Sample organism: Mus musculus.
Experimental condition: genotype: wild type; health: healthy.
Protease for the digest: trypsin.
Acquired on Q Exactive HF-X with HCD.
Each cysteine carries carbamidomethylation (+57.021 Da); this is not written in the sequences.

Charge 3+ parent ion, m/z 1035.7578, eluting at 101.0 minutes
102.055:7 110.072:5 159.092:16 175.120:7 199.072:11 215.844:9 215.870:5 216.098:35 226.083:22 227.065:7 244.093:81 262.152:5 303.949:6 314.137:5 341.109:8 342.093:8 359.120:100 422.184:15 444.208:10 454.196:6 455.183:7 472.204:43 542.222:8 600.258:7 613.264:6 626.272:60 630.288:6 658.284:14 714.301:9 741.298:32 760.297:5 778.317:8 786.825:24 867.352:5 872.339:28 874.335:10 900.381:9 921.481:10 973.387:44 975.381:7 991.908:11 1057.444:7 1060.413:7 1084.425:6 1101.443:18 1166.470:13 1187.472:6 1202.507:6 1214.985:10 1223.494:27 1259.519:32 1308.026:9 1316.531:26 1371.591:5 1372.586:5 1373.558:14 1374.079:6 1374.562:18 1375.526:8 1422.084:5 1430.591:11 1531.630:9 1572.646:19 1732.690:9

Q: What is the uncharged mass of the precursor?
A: Computed: 3104.252 Da. Method: (m/z − 1.00728) × 3.

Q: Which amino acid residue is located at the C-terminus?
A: Arginine, R.

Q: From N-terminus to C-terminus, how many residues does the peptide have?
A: Residue count: 26.

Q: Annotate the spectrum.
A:
  102.06 a1
  175.12 y1
  262.15 y2
  314.14 PTD internal
  422.18 y3
  472.20 PTDGT internal
  542.22 y9-H2O 2+
  626.27 y5
  741.30 y6
  778.32 y14-NH3 2+
  786.83 y14 2+
  872.34 y7
  973.39 y8
  1084.43 y9-NH3
  1101.44 y9
  1202.51 y10
  1259.52 y11
  1374.56 y12
  1572.65 y14
  1732.69 y15

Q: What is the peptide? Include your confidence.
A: EM(ox)FDDVSYEKICPTDGTQTMDGFCSR, 0.99

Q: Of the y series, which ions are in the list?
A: y1, y2, y3, y5, y6, y7, y8, y9, y10, y11, y12, y14 and y15.

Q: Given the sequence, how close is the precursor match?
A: The deviation from the calculated m/z of 1035.7575 is +0.3 ppm.